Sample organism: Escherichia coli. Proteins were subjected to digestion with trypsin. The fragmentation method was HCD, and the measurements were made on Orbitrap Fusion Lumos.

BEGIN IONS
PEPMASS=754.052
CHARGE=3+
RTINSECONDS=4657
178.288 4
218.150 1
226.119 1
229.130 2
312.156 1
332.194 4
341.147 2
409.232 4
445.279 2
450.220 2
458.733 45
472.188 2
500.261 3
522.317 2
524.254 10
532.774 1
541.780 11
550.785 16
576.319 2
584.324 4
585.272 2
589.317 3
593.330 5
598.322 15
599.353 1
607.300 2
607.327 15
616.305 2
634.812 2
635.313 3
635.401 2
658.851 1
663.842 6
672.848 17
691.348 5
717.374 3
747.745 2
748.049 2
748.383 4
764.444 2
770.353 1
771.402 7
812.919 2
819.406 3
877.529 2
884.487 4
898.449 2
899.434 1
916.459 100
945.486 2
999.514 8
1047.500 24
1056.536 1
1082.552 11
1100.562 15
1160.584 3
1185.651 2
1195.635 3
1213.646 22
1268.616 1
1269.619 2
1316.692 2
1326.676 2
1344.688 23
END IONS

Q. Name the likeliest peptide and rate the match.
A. ERLSLGDLDTLMPQDMINAK - almost certain, 99%

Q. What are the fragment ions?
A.
mz,ion
218.150,y2
332.194,y3
445.279,y4
576.319,y5
691.348,y6
819.406,y7
916.459,y8
458.733,y8 2+
1047.500,y9
524.254,y9 2+
1160.584,y10
599.353,b5
771.402,b7
884.487,b8
999.514,b9
500.261,b9 2+
1100.562,b10
550.785,b10 2+
1213.646,b11
607.327,b11 2+
1344.688,b12
672.848,b12 2+
898.449,y8-H2O
899.434,y8-NH3
450.220,y8-NH3 2+
1082.552,b10-H2O
541.780,b10-H2O 2+
1195.635,b11-H2O
598.322,b11-H2O 2+
1326.676,b12-H2O
663.842,b12-H2O 2+
1185.651,a11
1316.692,a12
748.049,p-H2O 3+
748.383,p-NH3 3+
226.119,internal PQ
341.147,internal PQD
472.188,internal MPQD
585.272,internal PQDMI

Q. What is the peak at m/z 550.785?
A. mz=550.785; ion=b10 2+; description=the first 10 residues (ERLSLGDLDT), charge 2+